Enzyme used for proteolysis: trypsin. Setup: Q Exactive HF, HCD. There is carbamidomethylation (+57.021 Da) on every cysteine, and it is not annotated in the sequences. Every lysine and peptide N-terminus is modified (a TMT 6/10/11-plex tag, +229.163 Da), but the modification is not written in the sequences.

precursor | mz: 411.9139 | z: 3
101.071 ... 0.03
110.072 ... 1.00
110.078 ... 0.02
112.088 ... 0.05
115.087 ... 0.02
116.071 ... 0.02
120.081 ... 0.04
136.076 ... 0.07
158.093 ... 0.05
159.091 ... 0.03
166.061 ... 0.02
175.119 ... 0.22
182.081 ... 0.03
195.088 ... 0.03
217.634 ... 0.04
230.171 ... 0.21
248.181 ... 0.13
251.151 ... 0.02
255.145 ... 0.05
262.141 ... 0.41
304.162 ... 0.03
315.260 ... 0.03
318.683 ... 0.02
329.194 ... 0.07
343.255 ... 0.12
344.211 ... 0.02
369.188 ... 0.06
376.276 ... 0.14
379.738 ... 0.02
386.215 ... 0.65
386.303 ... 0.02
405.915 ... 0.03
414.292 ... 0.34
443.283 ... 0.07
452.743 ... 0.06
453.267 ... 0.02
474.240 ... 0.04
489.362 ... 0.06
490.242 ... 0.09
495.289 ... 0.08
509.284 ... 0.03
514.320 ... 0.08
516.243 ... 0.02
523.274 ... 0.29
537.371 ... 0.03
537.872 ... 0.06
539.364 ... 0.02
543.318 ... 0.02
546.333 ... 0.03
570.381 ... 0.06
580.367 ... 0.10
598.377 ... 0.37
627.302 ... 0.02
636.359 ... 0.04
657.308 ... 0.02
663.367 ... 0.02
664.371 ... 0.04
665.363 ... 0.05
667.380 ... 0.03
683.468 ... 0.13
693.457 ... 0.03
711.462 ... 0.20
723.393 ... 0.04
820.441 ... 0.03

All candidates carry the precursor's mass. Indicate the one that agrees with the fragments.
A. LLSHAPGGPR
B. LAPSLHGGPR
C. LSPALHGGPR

Candidate B.

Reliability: 0.99
Fragment assignments: {"110.072": "imm H", "112.088": "imm R-NH3", "158.093": "y1-NH3", "175.119": "y1", "195.088": "internal-HG", "230.171": "tag ion", "251.151": "internal-LH", "255.145": "y2-NH3", "262.141": "y5^2", "315.260": "a1", "318.683": "y6^2", "329.194": "y3", "343.255": "b1", "369.188": "y4-NH3", "386.215": "y4", "414.292": "b2", "523.274": "y5", "570.381": "a4", "580.367": "b4-H2O", "598.377": "b4", "636.359": "y6", "683.468": "a5", "693.457": "b5-H2O", "711.462": "b5", "723.393": "y7", "820.441": "y8"}